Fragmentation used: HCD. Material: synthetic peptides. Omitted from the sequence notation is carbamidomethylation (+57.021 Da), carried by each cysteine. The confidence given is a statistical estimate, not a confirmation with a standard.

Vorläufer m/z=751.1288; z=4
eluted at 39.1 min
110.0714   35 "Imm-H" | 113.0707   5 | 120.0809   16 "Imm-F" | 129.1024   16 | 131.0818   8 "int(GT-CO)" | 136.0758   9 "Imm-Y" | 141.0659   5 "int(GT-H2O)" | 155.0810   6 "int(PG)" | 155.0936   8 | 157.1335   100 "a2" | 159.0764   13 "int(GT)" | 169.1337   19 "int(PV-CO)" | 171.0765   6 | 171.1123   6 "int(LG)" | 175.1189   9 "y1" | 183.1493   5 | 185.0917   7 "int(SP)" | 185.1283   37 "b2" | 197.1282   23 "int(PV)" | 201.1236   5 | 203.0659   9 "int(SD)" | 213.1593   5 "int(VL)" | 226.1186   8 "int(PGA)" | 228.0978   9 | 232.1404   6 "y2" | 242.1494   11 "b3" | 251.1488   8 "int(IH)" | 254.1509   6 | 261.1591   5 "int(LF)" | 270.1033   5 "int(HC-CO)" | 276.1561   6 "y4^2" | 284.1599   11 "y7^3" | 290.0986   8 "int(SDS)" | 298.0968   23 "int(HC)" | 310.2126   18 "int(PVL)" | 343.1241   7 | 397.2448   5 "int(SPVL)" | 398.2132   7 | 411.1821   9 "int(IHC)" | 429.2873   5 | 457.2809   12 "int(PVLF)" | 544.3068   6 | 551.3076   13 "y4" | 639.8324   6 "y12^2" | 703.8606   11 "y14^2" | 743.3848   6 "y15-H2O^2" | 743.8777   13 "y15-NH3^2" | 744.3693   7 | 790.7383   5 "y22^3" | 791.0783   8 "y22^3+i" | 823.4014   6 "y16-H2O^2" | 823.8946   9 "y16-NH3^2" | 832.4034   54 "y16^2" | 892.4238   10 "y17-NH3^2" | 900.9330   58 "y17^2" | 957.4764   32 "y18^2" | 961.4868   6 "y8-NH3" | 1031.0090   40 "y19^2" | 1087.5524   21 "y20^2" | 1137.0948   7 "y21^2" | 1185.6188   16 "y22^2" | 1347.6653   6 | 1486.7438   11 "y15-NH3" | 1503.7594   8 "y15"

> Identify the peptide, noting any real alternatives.
1) ALGTSDSPVLFIHCPGAAGTAQGLEYRGR (0.99)

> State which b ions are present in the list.
b2 and b3.

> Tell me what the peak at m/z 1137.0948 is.
You are looking at y21^2 at m/z 1137.0948, which corresponds to the last 21 residues (VLFIHCPGAAGTAQGLEYRGR), charge 2+.

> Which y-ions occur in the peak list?
y1, y2, y4, y7, y12, y14, y15, y16, y17, y18, y19, y20, y21 and y22.